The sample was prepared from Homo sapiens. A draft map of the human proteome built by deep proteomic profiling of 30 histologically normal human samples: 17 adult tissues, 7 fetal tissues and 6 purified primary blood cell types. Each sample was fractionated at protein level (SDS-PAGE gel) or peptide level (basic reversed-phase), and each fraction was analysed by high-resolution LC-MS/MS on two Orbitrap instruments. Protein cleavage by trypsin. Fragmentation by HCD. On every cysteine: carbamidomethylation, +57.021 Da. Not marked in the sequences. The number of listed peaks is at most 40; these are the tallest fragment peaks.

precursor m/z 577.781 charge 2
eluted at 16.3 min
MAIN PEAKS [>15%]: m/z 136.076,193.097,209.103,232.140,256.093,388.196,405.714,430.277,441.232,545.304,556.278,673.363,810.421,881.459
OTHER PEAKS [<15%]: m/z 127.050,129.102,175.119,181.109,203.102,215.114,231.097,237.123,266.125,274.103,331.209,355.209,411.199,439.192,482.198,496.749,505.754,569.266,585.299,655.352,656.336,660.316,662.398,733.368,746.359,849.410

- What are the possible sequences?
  {"[Carbamyl]-TEAHQDVVGR": 0.99}

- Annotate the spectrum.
    175.119 y1
  181.109 internal AH-CO
  209.103 internal AH
  215.114 y2-NH3
  232.140 y2
  256.093 b2-H2O
  266.125 internal HQ
  274.103 b2
  331.209 y3
  405.714 y7++
  430.277 y4
  441.232 y8++
  482.198 b4
  496.749 y9-H2O++
  505.754 y9++
  545.304 y5
  569.266 prec-NH3++
  655.352 y6-H2O
  656.336 y6-NH3
  673.363 y6
  810.421 y7
  881.459 y8